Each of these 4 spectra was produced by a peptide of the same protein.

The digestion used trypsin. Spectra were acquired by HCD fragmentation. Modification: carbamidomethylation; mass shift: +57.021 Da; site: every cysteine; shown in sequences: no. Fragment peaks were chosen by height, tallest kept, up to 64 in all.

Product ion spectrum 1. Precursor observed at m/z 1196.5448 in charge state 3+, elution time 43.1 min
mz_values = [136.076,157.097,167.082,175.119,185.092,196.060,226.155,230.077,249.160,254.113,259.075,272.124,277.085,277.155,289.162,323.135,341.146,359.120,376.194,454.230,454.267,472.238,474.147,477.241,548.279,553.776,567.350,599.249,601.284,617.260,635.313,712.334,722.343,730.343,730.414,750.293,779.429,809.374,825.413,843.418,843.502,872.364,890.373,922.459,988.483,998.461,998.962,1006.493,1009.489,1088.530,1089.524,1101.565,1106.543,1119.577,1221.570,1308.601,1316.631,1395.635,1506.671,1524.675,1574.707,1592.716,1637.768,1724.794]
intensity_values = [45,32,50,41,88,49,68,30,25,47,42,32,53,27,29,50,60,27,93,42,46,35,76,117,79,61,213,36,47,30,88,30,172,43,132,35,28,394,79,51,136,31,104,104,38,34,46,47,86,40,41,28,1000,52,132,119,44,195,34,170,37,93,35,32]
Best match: EM(+15.99)PKDLIYINDEDPSSSIESSDPSLSSSATSNR (near certain)
Annotated peaks: imm Y (136.076) | int. PS-CO (157.097) | int. PS-H2O (167.082) | y1+ (175.119) | int. PS (185.092) | int. PK (226.155) | int. ND (230.077) | int. IY-CO (249.160) | int. PSS-H2O (254.113) | b2-H2O+ (259.075) | int. PSS (272.124) | b2+ (277.085) | int. IY (277.155) | y2+ (289.162) | int. NDE (359.120) | y3+ (376.194) | int. PKDL (454.267) | int. PSSSI (472.238) | int. NDED (474.147) | y4+ (477.241) | y5+ (548.279) | y11++ (553.776) | int. PKDLI (567.350) | b5-H2O+ (599.249) | int. PSSSIE (601.284) | b5+ (617.260) | y6+ (635.313) | b6-H2O+ (712.334) | y7+ (722.343) | b6+ (730.343) | int. PKDLIY (730.414) | b7-CH4SO+ (779.429) | y8+ (809.374) | b7-H2O+ (825.413) | y9+ (922.459) | b8-H2O+ (988.483) | y20++ (998.461) | y20++ isotope (998.962) | b8+ (1006.493) | y10+ (1009.489) | y11-H2O+ (1088.530) | y11-NH3+ (1089.524) | b9-H2O+ (1101.565) | y11+ (1106.543) | b9+ (1119.577) | y12+ (1221.570) | y13+ (1308.601) | y14+ (1395.635) | y15-H2O+ (1506.671) | y15+ (1524.675) | b13-H2O+ (1574.707) | b13+ (1592.716) | y16+ (1637.768) | y17+ (1724.794)

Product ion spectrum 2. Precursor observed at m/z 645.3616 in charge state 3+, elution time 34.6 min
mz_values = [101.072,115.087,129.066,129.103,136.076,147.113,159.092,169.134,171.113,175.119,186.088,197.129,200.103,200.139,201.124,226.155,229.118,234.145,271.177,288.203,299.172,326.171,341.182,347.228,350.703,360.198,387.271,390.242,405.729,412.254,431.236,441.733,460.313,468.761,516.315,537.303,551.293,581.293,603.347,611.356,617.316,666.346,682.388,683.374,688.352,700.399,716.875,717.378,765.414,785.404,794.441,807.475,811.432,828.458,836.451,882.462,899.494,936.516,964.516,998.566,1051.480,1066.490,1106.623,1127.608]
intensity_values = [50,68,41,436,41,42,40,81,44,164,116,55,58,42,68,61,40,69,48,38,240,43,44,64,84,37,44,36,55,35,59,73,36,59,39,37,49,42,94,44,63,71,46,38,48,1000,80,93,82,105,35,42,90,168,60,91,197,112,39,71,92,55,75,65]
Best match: AAKPKDPVEVAQPSEVLR (near certain)
Annotated peaks: imm Q (101.072) | a2+ (115.087) | int. PV-CO (169.134) | int. VA (171.113) | y1+ (175.119) | int. PV (197.129) | int. AQ (200.103) | int. AK (200.139) | int. VE-CO (201.124) | int. KP (226.155) | int. VE (229.118) | b3+ (271.177) | y2+ (288.203) | int. VAQ (299.172) | int. PVE (326.171) | int. PKD (341.182) | y6++ (350.703) | y3+ (387.271) | y7-H2O++ (405.729) | b9++ (468.761) | y4+ (516.315) | int. PKDPV (537.303) | y5+ (603.347) | b6+ (611.356) | int. PKDPVE (666.346) | y6-H2O+ (682.388) | y6-NH3+ (683.374) | y6+ (700.399) | b8+ (807.475) | y7-NH3+ (811.432) | y7+ (828.458) | y8-NH3+ (882.462) | y8+ (899.494) | b9+ (936.516) | y9+ (998.566) | b11+ (1106.623) | y10+ (1127.608)

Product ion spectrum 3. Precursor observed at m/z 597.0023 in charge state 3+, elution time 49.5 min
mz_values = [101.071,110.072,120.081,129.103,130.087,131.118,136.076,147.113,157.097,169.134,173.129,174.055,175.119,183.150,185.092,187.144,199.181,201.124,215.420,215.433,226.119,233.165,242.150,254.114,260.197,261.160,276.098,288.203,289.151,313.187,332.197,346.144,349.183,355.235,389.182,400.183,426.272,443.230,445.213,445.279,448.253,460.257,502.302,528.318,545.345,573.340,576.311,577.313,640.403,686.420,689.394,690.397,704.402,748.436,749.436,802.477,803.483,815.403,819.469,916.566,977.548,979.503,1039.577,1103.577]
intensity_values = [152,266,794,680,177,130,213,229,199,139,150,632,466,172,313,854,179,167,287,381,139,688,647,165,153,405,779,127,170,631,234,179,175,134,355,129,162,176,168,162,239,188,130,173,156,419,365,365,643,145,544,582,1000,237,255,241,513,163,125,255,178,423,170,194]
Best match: FILQAIPSSQPM(+15.99)TVLK (near certain)
Annotated peaks: imm Q (101.071) | imm F (120.081) | y1-H2O+ (129.103) | y1-NH3+ (130.087) | y1+ (147.113) | a2+ (233.165) | y2+ (260.197) | b2+ (261.160) | int. LQA (313.187) | int. PM(+15.99)T (346.144) | int. ILQ (355.235) | int. PSSQ (400.183) | int. ILQA (426.272) | int. PM(+15.99)TV (445.213) | b4+ (502.302) | a5+ (545.345) | b5+ (573.340) | y6-CH4SO+ (640.403) | b6+ (686.420) | y6+ (704.402) | y10-CH4SO+ (1039.577) | y10+ (1103.577)

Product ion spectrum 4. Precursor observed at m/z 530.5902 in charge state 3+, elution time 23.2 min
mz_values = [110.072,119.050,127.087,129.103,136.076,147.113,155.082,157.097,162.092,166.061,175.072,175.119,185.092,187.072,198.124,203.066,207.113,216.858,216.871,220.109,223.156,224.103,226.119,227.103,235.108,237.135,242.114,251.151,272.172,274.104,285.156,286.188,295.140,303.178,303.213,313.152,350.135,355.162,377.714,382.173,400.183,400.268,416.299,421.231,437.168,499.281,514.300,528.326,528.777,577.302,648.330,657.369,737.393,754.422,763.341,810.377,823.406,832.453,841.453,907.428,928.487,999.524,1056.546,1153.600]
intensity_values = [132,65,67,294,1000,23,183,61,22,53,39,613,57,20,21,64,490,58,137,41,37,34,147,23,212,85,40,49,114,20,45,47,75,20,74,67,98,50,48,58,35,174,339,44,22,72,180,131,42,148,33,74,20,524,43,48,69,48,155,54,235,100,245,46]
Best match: YADSPGASSPEQPKR (near certain)
Annotated peaks: int. PG-CO (127.087) | imm Y (136.076) | int. PG (155.082) | int. SP-CO (157.097) | int. SS (175.072) | y1+ (175.119) | int. SP (185.092) | int. AD (187.072) | int. QP-CO (198.124) | int. DS (203.066) | a2+ (207.113) | int. SPG-H2O (224.103) | int. QP (226.119) | int. PE (227.103) | b2+ (235.108) | int. SPG (242.114) | int. ADS (274.104) | y2-NH3+ (286.188) | y2+ (303.213) | int. SPGA (313.152) | b3+ (350.135) | int. PEQ (355.162) | y6++ (377.714) | int. PGASS (400.183) | y3+ (400.268) | y7++ (421.231) | b4+ (437.168) | y4+ (528.326) | y10++ (528.777) | y11++ (577.302) | y5+ (657.369) | y6-NH3+ (737.393) | y6+ (754.422) | y7+ (841.453) | y8+ (928.487) | y9+ (999.524) | y10+ (1056.546) | y11+ (1153.600)

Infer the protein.
ETS-related transcription factor Elf-1 (ELF1, P32519, Homo sapiens).

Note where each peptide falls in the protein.
YADSPGASSPEQPKR (160-174), EMPKDLIYINDEDPSSSIESSDPSLSSSATSNR (291-323), AAKPKDPVEVAQPSEVLR (352-369), FILQAIPSSQPMTVLK (466-481).

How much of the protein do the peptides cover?
Residues covered: 82; residues in the protein: 619; coverage: 13%.